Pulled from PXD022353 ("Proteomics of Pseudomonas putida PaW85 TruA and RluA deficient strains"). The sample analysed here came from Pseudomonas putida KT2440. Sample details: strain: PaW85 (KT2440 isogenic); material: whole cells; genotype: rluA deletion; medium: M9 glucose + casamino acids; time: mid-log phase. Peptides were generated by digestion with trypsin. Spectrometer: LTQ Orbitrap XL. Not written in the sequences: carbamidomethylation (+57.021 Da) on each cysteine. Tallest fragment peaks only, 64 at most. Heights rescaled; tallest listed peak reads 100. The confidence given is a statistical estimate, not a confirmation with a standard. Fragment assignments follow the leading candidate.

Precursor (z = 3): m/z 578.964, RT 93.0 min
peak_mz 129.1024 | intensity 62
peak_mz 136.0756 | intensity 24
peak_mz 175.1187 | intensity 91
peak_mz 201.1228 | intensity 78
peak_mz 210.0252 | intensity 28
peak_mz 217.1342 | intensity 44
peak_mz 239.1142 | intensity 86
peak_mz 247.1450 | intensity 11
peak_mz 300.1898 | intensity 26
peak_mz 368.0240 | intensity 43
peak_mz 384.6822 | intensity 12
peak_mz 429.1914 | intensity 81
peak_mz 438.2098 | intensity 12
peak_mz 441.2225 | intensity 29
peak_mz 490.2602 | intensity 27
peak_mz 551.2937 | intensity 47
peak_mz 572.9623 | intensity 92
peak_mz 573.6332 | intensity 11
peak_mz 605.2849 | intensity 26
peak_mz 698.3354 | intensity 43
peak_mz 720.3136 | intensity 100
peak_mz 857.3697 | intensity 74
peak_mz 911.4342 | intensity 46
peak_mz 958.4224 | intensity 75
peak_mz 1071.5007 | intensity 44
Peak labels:
  175.1187 y1
  201.1228 int(LS)
  239.1142 b2
  429.1914 y7^2+
  438.2098 b4
  490.2602 y4
  551.2937 b5
  572.9623 precursor-18^3+
  605.2849 y5
  720.3136 y6
  857.3697 y7
  958.4224 y8
  1071.5007 y9
Top hit: HTAQILLTHDDLSDR - 99%
Formula: C73H119N23O26 | Monoisotopic mass: 1733.8697 Da | Share of listed intensity explained: 69% | Source protein: Glutamate 5-kinase (proB, Q88Q07) | Residues: 101-115 | Species: Pseudomonas putida | Measured neutral mass: 1733.870 Da | Order taken from the database: H1-T2, A3-Q4, L12-D14